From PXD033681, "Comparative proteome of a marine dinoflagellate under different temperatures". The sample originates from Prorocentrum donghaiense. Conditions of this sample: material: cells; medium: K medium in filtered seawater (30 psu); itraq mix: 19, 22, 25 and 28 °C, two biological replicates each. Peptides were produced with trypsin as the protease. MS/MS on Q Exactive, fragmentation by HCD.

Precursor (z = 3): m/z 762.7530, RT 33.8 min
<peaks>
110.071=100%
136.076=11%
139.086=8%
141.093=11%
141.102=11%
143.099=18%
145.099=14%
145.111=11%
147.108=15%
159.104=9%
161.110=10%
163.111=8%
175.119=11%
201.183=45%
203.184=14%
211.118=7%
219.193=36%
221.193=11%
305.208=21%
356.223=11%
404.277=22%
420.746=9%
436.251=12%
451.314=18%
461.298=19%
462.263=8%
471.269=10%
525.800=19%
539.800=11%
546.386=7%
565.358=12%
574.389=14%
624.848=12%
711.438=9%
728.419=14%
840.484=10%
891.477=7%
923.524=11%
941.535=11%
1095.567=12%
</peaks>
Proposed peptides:
1. [+304.2054]-VGIHETHLGFYYNK[+304.2054] [0.99]
Monoisotopic mass: 2285.2418 Da | Bond coverage: 13 of 13 | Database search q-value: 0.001 | Residues whose order the peaks leave open: none
Peak identities: y1 = 451.314, y2 = 565.358, y3 = 728.419, y4 = 891.477, y6 = 1095.567, b1 = 404.277, b2 = 461.298, b3 = 574.389, b4 = 711.438, b4^2+ = 356.223, b5 = 840.484, b5^2+ = 420.746, b6 = 941.535, b6^2+ = 471.269, b7^2+ = 539.800, b9^2+ = 624.848, b6-H2O = 923.524, b6-H2O^2+ = 462.263, a3 = 546.386, Imm-H = 110.071, Imm-Y = 136.076, whole tag = 305.208